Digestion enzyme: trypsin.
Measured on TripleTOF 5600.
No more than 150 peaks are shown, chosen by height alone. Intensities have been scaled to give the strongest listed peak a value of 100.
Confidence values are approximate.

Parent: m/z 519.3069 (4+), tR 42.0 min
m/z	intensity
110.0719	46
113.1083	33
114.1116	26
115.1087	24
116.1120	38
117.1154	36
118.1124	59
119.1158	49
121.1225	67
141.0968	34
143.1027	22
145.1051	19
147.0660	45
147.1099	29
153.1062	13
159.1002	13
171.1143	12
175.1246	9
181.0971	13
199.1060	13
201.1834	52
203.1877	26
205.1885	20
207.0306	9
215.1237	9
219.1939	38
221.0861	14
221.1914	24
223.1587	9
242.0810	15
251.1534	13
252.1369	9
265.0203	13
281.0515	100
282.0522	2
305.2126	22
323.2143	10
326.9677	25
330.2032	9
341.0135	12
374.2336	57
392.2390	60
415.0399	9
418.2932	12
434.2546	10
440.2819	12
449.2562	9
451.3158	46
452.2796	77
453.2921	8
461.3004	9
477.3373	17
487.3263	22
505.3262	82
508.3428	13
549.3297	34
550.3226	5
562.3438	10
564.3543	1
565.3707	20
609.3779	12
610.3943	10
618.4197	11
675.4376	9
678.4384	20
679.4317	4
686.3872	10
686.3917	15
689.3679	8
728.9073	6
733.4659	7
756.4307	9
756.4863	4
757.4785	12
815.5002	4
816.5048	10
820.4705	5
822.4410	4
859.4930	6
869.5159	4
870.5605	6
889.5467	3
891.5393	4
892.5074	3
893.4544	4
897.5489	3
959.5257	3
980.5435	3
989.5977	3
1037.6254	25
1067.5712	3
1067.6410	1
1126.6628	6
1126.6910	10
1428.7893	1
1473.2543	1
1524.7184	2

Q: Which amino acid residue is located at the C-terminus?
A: K, that is, lysine.

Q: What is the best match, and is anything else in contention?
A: {"[iTRAQ8plex]-SLLGDSAPTLHLNK[iTRAQ8plex]": 0.99}

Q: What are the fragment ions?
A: 110.0719: H immonium, 113.1083: reporter, 114.1116: reporter, 115.1087: reporter, 116.1120: reporter, 117.1154: reporter, 118.1124: reporter, 119.1158: reporter, 121.1225: reporter, 305.2126: whole tag, 392.2390: b1, 451.3158: y1, 477.3373: a2, 487.3263: b2-H2O, 505.3262: b2, 565.3707: y2, 618.4197: b3, 675.4376: b4, 678.4384: y3, 728.9073: y11^2, 815.5002: y4, 859.4930: b6-H2O, 1126.6910: y7

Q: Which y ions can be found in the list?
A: y1, y2, y3, y4, y7 and y11.